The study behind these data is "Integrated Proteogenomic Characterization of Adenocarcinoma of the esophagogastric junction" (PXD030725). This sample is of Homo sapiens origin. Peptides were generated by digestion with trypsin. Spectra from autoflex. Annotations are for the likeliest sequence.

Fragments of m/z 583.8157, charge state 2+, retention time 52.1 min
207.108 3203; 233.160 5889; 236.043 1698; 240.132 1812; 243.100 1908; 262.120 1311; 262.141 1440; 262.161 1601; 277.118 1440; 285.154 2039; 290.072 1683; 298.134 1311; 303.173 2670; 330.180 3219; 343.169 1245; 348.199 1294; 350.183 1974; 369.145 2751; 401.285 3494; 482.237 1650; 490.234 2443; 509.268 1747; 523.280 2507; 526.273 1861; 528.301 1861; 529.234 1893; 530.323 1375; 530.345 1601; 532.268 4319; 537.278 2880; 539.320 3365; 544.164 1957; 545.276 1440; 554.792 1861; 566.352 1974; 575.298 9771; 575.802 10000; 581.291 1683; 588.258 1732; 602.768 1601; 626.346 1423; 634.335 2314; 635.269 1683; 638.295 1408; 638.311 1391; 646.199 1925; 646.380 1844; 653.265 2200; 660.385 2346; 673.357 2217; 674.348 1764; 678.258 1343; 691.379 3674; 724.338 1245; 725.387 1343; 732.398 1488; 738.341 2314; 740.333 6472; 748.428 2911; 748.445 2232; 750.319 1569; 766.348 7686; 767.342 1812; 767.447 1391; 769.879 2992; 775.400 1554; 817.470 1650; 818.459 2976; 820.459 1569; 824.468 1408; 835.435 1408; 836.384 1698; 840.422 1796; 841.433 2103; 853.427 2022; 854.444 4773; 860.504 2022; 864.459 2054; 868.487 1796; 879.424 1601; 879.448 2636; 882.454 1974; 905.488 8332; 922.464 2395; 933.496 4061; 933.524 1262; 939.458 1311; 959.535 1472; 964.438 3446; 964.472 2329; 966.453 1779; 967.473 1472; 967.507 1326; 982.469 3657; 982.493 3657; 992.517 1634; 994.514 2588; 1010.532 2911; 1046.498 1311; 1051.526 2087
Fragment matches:
y3 401.285
y4 530.323
y6 824.468
y8 1010.532
b3 343.169
b4 490.234
b6 766.348
b7 879.424
b8 992.517
prec-NH3++ 575.298
prec-NH3++ iso1 575.802
Peptide: RGEFFELIR
Estimated confidence: very likely
Chemical formula: C54H83N15O14; Theoretical neutral mass: 1165.6244 Da; Precursor error: -6.5 ppm; Explained intensity: 18%; Bond coverage: 7 of 8; Protein: cGMP-specific 3',5'-cyclic phosphodiesterase (PDE5A, O76074); Organism: Homo sapiens; Precursor neutral mass: 1165.617 Da; Order not fixed by the main ion series: G2-E3